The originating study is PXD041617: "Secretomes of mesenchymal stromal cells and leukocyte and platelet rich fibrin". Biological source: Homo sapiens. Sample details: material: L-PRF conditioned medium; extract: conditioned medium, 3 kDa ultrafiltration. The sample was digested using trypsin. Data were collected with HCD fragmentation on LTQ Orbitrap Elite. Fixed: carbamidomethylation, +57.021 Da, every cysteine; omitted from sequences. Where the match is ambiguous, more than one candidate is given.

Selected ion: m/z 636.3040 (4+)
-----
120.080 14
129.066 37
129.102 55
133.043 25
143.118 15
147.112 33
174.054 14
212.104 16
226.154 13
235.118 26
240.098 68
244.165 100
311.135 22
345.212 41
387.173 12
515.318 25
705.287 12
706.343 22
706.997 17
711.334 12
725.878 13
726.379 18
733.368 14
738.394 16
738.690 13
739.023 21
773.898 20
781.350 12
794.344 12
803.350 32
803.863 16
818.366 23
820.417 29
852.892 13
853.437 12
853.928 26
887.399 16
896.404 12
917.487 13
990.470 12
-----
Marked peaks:
147.112,y(1)
244.165,y(2)
345.212,y(3)
515.318,y(5)
820.417,y(7)
738.394,y(13)²⁺
773.898,y(14)²⁺
853.928,y(15)²⁺
990.470,y(17)²⁺
706.343,y(18)³⁺
738.690,y(19)³⁺
129.102,y(1)-H2O
226.154,y(2)-H2O
240.098,b(2)-H2O
311.135,b(3)-H2O
705.287,b(6)-H2O
818.366,b(7)-H2O
803.350,b(14)-H2O²⁺
852.892,b(15)-H2O²⁺
896.404,b(16)-H2O²⁺
235.118,int PH
133.043,C(cam) immonium
739.023,y(19)³⁺ isotope
Top candidate: EQAPHCICANGRQTVSW(+31.99)AVTPK
Reliability: strong
Runners-up: none
PTMs: dioxidation on W17
Molecular formula: C106H168N34O35S2
Calculated mass: 2541.1853 Da
Precursor error: +0.6 ppm
Explained intensity: 72%
Backbone bonds with an ion: 11 of 21
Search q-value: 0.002
Taxon: Homo sapiens